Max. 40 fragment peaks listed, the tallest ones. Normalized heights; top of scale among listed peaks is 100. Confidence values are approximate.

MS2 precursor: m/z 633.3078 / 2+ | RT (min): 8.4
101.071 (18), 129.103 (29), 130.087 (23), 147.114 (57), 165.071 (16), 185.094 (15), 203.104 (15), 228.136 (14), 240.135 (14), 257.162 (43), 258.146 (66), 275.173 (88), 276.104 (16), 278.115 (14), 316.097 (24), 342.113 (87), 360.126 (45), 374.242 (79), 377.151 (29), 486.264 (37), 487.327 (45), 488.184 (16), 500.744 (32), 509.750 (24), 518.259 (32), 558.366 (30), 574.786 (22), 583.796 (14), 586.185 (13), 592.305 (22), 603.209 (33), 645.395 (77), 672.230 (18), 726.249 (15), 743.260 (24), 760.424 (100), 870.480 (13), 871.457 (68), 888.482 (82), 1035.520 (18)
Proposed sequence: ETM[Oxidation]QDSALVQK
Confidence: 99%
Mods: oxidation on M3 | Monoisotopic mass: 1264.5969 Da | Matched intensity: 77% | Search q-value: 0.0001 | Source protein: Chaperone protein HtpG (htpG, A0A8S0XBU3) | Taxon: Acididesulfobacillus acetoxydans | Measured neutral mass: 1264.601 Da
Fragment assignments:
y1: 147.11
y2: 275.17
y3: 374.24
y4: 487.33
y5: 558.37
y6: 645.40
y7: 760.42
y8: 888.48
y9: 1035.52
y9^2: 518.26
y1-H2O: 129.10
y1-NH3: 130.09
y2-H2O: 257.16
y2-NH3: 258.15
y8-H2O: 870.48
y8-NH3: 871.46
y9-CH4SO^2: 486.26
y9-NH3^2: 509.75
b3-H2O: 360.13
b4-H2O: 488.18
b5-H2O: 603.21
a2: 203.10
VQ internal: 228.14
M[Oxidation]Q internal: 276.10
TM[Oxidation]Q internal: 377.15
immonium Q: 101.07

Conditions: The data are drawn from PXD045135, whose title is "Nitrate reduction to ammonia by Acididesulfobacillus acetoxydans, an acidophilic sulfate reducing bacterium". This one is from Acididesulfobacillus acetoxydans. Recorded for this sample: strain: DSM 29876; material: cells; medium: anoxic basal medium with glycerol and yeast extract; time: mid-exponential phase; treatment: sulfate as electron acceptor (20 mM sulfate). The protease used was trypsin. Mass spectrometer: Orbitrap Exploris 480. Fragmentation method: HCD.